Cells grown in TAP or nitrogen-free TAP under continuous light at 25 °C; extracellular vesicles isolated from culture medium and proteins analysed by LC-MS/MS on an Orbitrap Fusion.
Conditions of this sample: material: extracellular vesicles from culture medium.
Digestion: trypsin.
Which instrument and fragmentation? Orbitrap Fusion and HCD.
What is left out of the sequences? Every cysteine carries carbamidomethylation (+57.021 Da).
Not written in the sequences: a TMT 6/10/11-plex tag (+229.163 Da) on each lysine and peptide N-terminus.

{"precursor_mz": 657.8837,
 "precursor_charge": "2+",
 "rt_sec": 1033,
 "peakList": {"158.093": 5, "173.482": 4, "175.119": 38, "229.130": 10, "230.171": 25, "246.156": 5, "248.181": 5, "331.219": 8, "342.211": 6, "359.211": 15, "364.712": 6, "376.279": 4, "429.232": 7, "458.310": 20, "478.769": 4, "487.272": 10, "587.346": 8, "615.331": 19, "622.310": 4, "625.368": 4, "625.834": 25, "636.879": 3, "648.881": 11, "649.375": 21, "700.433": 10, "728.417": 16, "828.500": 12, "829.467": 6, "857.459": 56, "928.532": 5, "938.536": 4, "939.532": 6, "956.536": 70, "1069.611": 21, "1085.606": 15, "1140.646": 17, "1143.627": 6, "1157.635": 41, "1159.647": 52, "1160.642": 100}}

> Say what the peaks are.
175.119  y1 +R
246.156  y2 +A
458.310  y4 +VI
587.346  y5 +E
700.433  y6 +L
828.500  y7 +Q
359.211  b1 +E
487.272  b2 +Q
615.331  b3 +Q
728.417  b4 +L
857.459  b5 +E
956.536  b6 +V
1069.611  b7 +I
1140.646  b8 +A
158.093  y1-NH3
229.130  y2-NH3
342.211  y3-NH3
938.536  y8-H2O
939.532  y8-NH3
331.219  a1
829.467  a5
928.532  a6
648.881  precursor-H2O++
649.375  precursor-NH3++
230.171  whole tag

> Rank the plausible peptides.
* EQQLEVIAR	99%

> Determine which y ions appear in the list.
y1, y2, y4, y5, y6 and y7.